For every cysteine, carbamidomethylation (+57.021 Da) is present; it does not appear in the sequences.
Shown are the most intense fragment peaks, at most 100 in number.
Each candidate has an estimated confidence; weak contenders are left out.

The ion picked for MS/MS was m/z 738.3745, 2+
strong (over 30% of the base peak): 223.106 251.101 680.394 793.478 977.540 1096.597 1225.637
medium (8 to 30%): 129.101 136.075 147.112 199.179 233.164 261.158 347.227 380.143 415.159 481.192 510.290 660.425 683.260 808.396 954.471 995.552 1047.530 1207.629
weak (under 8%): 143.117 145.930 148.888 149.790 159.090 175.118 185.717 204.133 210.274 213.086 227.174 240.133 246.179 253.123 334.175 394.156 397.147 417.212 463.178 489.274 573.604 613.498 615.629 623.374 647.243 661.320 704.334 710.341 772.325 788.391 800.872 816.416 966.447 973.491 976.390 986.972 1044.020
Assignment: SYETW[Oxidation]IGIYTVK
Estimated confidence: 90%
Alternatives: none
Molecular formula: C70H102N14O21; Monoisotopic mass: 1474.7344 Da; Bond coverage: 10 of 11; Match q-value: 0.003; Neutral mass: 1474.734 Da; Order not fixed by the main ion series: S1-Y2
Assignments: 147.112 -> y1 | 246.179 -> y2 | 347.227 -> y3 | 510.290 -> y4 | 623.374 -> y5 | 680.394 -> y6 | 793.478 -> y7 | 995.552 -> y8 | 1096.597 -> y9 | 1225.637 -> y10 | 251.101 -> b2 | 380.143 -> b3 | 481.192 -> b4 | 683.260 -> b5 | 966.447 -> b8 | 129.101 -> y1-H2O | 977.540 -> y8-H2O | 489.274 -> y8-H2O^2+ | 1207.629 -> y10-H2O | 463.178 -> b4-H2O | 223.106 -> a2 | 334.175 -> int(GIY) | 394.156 -> int(YET) | 417.212 -> int(TW[Oxidation]I) | 136.075 -> Imm-Y | 159.090 -> Imm-W

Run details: Origin (species): Homo sapiens. Exploratory study of the proteome of neuromelanin granules and the surrounding substantia nigra tissue, isolated by laser microdissection from post-mortem brains of dementia with Lewy bodies cases and healthy controls. Global label-free data-dependent proteomics was validated by targeted parallel reaction monitoring. The proteins underwent trypsin digestion. Acquired on Orbitrap Fusion Lumos with HCD.